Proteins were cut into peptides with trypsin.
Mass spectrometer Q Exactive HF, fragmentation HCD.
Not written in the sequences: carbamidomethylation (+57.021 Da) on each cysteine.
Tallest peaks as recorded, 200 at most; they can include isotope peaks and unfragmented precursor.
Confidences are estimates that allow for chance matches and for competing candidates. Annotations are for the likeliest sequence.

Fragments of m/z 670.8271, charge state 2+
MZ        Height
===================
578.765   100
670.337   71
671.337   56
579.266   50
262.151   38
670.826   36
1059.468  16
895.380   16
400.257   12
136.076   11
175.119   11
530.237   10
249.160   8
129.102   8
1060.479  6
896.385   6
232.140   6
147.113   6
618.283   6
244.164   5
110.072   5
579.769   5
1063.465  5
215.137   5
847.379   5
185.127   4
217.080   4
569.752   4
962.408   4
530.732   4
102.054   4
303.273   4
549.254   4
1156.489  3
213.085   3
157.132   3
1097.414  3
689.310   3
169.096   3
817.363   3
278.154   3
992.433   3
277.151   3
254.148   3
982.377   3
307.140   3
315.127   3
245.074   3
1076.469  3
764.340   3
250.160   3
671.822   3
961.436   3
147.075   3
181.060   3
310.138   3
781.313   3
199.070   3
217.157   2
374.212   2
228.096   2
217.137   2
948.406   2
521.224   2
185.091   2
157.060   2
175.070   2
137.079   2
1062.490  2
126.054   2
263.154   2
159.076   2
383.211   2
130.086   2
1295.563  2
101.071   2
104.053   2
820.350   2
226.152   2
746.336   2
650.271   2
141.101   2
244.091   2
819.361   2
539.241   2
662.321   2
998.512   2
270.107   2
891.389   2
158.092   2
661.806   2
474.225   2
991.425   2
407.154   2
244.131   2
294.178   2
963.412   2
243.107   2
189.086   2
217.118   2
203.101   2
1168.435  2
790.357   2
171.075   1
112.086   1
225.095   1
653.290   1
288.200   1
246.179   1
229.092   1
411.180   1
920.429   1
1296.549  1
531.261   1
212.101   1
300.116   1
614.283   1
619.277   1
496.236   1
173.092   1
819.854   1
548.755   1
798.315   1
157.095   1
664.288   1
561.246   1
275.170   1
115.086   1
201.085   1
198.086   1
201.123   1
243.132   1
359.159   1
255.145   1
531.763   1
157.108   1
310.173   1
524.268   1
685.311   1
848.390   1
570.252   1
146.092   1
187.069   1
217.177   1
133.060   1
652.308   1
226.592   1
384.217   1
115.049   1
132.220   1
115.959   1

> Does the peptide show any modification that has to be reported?
No modification to report.

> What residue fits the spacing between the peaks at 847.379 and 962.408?
For a gap of 115.029, the match is aspartate (D), with residue mass 115.027.

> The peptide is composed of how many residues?
Length: 14 residues.

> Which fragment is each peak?
175.119 y1 +R | 262.151 y2 +S | 474.225 y4 +PD | 618.283 y6 +GS | 689.310 y7 +A | 790.357 y8 +T | 847.379 y9 +G | 962.408 y10 +D | 1059.468 y11 +P | 530.237 y11^2 | 578.765 y12^2 +P | 614.283 y13^2 +A | 185.127 b2 +IA | 157.108 y1-18 | 158.092 y1-17 | 359.159 y3-18 | 521.224 y11-18^2 | 569.752 y12-18^2 | 157.132 a2 | 661.806 precursor-18^2 | 662.321 precursor-17^2 | 670.826 precursor^2 | 141.101 internal AP-28 | 157.095 internal SP-28 | 159.076 internal GT | 169.096 internal AP | 173.092 internal TA | 185.091 internal SP | 213.085 internal PD | 270.107 internal PDG | 300.116 internal SPD | 310.138 internal PPD | 539.241 internal PPDGTA | 112.086 Imm-R-17 | 263.154 y2 M+1 | 570.252 y12-18^2 M+1 | 579.266 y12^2 M+1 | 579.769 y12^2 M+2 | 848.390 y9 M+1 | 963.412 y10 M+1 | 1060.479 y11 M+1

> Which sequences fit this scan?
IAPPDGTAGSPDSR
ID confidence: 0.99

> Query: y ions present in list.
y1, y2, y4, y6, y7, y8, y9, y10, y11, y12 and y13.

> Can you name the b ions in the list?
b2.

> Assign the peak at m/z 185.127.
The ion observed at m/z 185.127 is b2. It represents the first 2 residues (IA), charge 1+.